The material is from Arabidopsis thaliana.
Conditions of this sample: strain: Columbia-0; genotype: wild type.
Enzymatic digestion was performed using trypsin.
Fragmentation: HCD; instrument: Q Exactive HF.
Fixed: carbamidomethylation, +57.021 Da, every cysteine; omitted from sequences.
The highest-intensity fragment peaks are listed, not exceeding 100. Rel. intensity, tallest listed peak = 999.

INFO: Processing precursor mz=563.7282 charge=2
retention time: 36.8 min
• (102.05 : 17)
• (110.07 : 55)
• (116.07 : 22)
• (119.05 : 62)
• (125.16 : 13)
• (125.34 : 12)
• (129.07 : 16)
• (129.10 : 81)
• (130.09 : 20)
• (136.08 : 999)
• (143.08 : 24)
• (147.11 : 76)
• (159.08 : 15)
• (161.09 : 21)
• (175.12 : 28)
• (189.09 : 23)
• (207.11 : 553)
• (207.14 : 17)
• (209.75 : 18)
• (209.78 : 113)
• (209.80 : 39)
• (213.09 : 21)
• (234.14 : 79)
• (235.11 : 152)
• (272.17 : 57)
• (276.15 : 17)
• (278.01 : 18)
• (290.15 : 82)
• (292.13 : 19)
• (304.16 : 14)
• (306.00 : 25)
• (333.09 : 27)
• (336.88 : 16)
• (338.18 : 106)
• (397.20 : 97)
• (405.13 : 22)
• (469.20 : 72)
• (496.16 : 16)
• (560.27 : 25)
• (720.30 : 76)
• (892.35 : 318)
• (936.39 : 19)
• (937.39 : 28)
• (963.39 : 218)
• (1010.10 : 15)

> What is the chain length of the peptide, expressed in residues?
9 residues long.

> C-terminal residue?
Lysine, K.

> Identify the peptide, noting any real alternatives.
YAGDCYYSK - 99%

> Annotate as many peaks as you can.
internal-AG at 129.07, y(1)-H2O at 129.10, y(1)-NH3 at 130.09, immonium Y at 136.08, y(1) at 147.11, a(2) at 207.11, y(2) at 234.14, b(2) at 235.11, b(3) at 292.13, internal-GDC at 333.09, y(3) at 397.20, y(4) at 560.27, y(5) at 720.30, y(7) at 892.35, y(8) at 963.39

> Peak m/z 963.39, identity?
The signal at m/z 963.39 corresponds to y(8), namely the last 8 residues (AGDCYYSK), charge 1+.

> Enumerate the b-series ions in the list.
b2 and b3.